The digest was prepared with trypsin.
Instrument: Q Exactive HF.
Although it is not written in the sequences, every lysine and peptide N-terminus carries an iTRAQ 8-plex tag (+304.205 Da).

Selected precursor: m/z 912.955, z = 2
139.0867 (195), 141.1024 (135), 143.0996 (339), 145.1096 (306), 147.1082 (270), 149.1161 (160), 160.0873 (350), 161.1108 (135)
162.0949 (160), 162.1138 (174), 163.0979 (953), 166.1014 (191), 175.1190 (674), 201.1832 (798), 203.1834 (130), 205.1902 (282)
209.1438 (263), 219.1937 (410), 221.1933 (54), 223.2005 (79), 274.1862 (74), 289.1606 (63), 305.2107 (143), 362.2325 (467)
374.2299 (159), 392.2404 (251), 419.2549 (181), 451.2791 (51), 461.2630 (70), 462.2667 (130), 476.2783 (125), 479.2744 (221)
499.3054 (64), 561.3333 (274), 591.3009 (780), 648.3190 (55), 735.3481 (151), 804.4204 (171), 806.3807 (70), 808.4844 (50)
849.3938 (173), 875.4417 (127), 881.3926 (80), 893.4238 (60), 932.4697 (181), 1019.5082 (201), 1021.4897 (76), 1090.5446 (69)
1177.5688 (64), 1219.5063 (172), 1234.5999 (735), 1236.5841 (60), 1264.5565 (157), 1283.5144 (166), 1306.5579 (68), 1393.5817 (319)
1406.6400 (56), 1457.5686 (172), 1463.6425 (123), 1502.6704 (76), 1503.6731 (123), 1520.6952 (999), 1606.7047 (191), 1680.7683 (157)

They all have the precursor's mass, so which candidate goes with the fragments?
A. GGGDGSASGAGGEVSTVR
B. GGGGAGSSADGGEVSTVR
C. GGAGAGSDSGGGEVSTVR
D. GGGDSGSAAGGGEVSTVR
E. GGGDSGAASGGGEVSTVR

The answer is A. Count the b and y ions that match: 22 for A, 11 for B, 10 for C, 17 for D and 17 for E.

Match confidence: 99%
Peak labels:
175.12 → y1
274.19 → y2
462.27 → y4
561.33 → y5
804.42 → y8
875.44 → y9
932.47 → y10
1019.51 → y11
1090.54 → y12
1177.57 → y13
1234.60 → y14
1406.64 → y16
362.23 → b1
419.25 → b2
476.28 → b3
591.30 → b4
648.32 → b5
735.35 → b6
806.38 → b7
893.42 → b8
1021.49 → b10
1264.56 → b13
305.21 → cleaved tag